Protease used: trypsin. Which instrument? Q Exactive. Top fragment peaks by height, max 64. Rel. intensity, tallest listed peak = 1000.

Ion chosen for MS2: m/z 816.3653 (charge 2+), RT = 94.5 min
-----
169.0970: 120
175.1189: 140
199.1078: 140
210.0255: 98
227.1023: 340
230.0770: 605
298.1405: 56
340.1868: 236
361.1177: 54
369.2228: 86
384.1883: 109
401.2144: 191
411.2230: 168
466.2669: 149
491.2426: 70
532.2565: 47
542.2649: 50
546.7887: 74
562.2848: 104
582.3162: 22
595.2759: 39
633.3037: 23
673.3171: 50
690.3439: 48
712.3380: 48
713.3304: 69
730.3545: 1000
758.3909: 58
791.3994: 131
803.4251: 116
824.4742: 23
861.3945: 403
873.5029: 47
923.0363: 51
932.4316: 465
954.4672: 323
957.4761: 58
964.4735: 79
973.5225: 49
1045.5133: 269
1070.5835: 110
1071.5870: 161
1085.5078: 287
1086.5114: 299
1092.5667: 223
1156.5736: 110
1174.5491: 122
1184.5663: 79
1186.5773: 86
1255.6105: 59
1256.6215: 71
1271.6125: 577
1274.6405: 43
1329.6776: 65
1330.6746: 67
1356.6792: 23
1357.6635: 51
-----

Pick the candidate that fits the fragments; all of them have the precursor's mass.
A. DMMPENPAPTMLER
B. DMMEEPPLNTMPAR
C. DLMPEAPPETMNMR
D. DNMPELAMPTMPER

Best fit: D
Matched b and y ions per candidate: 1 for A, 1 for B, 1 for C and 12 for D.

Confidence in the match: 0.99
Assignments:
730.3545,y6
230.0770,b2
1271.6125,y11
932.4316,y8
861.3945,y7
227.1023,int(PE)
1045.5133,y9
340.1868,int(PEL)
401.2144,y3
411.2230,int(PELA)
199.1078,int(PT)
175.1189,y1
1174.5491,y10
384.1883,y3-NH3
713.3304,y6-NH3
361.1177,b3
542.2649,int(PELAM)
712.3380,y6-H2O
532.2565,y4
633.3037,y5